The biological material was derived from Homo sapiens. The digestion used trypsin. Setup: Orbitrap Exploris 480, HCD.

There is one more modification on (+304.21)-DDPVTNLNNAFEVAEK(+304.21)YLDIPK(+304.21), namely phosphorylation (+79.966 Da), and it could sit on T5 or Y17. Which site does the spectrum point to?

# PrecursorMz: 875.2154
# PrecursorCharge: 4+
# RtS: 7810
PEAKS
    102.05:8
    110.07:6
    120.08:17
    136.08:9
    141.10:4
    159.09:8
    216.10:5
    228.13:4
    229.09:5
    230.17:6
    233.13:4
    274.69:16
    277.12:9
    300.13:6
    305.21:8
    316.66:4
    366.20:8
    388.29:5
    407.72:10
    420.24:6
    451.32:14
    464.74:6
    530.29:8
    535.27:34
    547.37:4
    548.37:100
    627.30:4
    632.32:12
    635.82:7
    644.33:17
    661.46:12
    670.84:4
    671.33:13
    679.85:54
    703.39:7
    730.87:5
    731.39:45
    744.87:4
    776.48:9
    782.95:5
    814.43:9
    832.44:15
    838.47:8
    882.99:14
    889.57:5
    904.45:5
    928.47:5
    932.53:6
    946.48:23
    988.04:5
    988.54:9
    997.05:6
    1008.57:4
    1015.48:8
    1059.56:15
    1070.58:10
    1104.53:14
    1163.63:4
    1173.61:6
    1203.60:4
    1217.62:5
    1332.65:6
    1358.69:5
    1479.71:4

Judged by b5 at 832.44, b6 at 946.48 and b7 at 1059.56, the fit is to Y17 and not to T5. The site is Y17, that is, (+304.21)-DDPVTNLNNAFEVAEK(+304.21)Y(+79.97)LDIPK(+304.21).

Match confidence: 0.99
Peak annotations:
y2: 548.37
b4: 731.39
b2: 535.27
b6: 946.48
imm. F: 120.08
y2++: 274.69
b5: 832.44
b7: 1059.56
y9++: 882.99
y1: 451.32
b3: 632.32
y3: 661.46
y12++: 1070.58
y4: 776.48
imm. Y: 136.08
b5-H2O: 814.43
y11-H2O++ isotope: 988.54
int. FE: 277.12
y8-H2O++: 838.47
whole tag: 305.21
imm. E: 102.05
a4: 703.39
b8: 1173.61
int. NNA: 300.13
y10++: 932.53
b1: 420.24
y11++: 997.05
y7++: 782.95
int. TN: 216.10
int. NN: 229.09
int. K(+304.21)Y(+79.97)LD: 904.45
b10: 1358.69
y5: 889.57
y11-H2O++: 988.04
b6-H2O: 928.47
int. NL: 228.13